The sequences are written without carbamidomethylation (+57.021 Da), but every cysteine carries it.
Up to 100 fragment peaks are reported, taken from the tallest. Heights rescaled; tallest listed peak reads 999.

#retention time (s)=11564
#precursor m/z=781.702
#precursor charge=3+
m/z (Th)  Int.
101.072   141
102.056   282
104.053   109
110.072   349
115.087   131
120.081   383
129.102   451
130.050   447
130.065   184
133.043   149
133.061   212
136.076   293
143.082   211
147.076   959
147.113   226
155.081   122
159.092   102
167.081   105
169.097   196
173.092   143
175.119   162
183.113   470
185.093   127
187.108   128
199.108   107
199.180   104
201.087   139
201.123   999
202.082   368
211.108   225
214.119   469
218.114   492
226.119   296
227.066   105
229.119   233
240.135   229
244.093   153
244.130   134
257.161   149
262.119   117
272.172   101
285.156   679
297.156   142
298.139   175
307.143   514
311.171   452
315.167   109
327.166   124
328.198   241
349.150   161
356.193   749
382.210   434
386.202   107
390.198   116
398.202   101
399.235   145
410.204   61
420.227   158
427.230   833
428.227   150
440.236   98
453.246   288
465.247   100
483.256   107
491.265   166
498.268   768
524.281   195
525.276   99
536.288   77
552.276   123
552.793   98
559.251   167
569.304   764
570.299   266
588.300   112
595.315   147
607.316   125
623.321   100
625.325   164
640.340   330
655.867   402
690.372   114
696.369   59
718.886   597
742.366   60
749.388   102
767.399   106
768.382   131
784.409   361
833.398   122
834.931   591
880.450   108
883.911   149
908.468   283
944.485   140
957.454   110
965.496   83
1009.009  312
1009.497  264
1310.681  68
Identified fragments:
- 147.11: y1
- 307.14: y2
- 420.23: y3
- 491.27: y4
- 944.49: y9
- 655.87: y12^2+
- 833.40: y15^2+
- 883.91: y16^2+
- 957.45: y17^2+
- 229.12: b2
- 129.10: y1-H2O
- 690.37: y13-H3PO4^2+
- 718.89: y14-H3PO4^2+
- 784.41: y15-H3PO4^2+
- 834.93: y16-H3PO4^2+
- 908.47: y17-H3PO4^2+
- 965.50: y18-H3PO4^2+
- 1009.01: y19-H3PO4^2+
- 211.11: b2-H2O
- 298.14: b3-H2O
- 559.25: b5-H2O
- 102.06: a1
- 201.12: a2
- 349.15: int SNF
- 104.05: imm(M)
- 120.08: imm(F)
- 133.04: imm(C(cam))
Candidate: EVSNFTMGS[Phospho]PLRGPGLEALCK
ID confidence: confident
Could also be: none found
Monoisotopic mass: 2342.0800 Da | Matched intensity: 31% | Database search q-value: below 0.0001 | Protein match: Transcription regulator protein BACH2 (BACH2, Q9BYV9) | Species: Homo sapiens | Measured neutral mass: 2342.084 Da

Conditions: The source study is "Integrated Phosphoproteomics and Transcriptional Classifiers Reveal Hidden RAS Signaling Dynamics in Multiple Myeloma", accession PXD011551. The sample was sourced from Homo sapiens. The sample: health: multiple myeloma; strain: MM.1S; extract: phosphopeptide enrichment (Fe3+-IMAC). The protein sample was treated with trypsin for digestion. Spectra from Q Exactive Plus, fragmentation method HCD.